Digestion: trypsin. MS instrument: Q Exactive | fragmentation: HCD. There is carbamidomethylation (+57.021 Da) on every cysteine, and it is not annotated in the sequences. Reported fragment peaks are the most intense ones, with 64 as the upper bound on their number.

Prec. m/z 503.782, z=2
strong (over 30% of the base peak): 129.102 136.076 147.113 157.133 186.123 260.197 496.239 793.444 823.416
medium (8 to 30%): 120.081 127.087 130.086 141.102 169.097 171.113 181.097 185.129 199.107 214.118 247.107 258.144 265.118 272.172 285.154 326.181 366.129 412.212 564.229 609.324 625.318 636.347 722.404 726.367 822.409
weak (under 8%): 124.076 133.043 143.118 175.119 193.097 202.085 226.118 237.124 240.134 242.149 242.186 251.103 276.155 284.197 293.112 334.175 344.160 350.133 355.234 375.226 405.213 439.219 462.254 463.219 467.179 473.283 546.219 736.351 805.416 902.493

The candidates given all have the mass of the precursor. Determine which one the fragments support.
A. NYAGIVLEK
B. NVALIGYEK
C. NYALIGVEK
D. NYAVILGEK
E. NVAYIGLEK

Chosen: B (NVALIGYEK). In terms of matched b and y ions, the counts are 2 for A, 9 for B, 3 for C, 2 for D and 6 for E.

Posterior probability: 99%
Identified fragments: y1+ at 147.11; y2+ at 276.16; y3+ at 439.22; y4+ at 496.24; y5+ at 609.32; y6+ at 722.40; y7+ at 793.44; b2+ at 214.12; b3+ at 285.15; y1-H2O+ at 129.10; y1-NH3+ at 130.09; y2-H2O+ at 258.14; a2+ at 186.12; internal VAL at 284.20; internal IGY at 334.18; internal GYE at 350.13; internal ALIG at 355.23; internal IGYE at 463.22; Y immonium at 136.08